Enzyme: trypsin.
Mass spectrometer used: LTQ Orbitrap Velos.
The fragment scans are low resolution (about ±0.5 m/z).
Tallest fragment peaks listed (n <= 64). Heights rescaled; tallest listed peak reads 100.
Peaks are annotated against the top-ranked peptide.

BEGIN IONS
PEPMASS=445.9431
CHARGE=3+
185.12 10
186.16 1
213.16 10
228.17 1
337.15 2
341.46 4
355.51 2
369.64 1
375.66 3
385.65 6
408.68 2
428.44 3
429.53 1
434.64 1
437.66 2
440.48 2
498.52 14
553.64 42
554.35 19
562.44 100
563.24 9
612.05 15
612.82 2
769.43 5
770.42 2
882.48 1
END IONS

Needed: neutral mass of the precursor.
1334.807 Da, where the mass equals 3 times (m/z − 1.00728).

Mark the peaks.
769.43 [y6]; 385.65 [y6^2]; 882.48 [y7]; 498.52 [y8^2]; 562.44 [y9^2]; 612.05 [y10^2]; 213.16 [b2]; 341.46 [b3]; 185.12 [a2]; 770.42 [y6 iso1]

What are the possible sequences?
IVQLIPHIQFK
Certainty: confident
Competing matches: none in contention